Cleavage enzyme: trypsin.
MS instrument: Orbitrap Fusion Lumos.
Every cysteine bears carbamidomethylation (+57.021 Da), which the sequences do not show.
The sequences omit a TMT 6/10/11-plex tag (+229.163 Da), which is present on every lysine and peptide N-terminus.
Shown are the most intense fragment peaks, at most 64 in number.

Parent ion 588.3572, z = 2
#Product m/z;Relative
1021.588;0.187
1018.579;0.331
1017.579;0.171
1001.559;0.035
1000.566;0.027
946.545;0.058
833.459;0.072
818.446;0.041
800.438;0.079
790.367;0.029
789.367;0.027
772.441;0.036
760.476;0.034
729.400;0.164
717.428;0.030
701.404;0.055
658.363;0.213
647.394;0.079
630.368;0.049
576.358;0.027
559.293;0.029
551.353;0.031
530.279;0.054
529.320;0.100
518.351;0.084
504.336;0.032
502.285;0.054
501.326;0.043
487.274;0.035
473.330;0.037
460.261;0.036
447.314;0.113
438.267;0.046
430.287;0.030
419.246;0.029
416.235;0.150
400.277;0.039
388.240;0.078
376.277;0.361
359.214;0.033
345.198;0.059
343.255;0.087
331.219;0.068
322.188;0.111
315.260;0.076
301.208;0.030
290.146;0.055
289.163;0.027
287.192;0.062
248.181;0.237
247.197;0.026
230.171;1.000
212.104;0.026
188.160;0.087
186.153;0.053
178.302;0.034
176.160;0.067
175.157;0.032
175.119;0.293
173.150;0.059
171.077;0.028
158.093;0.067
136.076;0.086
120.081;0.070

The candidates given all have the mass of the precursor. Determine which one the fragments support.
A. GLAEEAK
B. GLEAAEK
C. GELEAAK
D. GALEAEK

The answer is C. Number of matched b and y ions: 7 for A, 7 for B, 11 for C and 4 for D.

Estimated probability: 0.99
Assignments:
376.277 y1
447.314 y2
518.351 y3
647.394 y4
760.476 y5
287.192 b1
416.235 b2
529.320 b3
658.363 b4
729.400 b5
800.438 b6
430.287 y2-NH3
630.368 y4-NH3
388.240 a2
501.326 a3
701.404 a5
772.441 a6
230.171 intact tag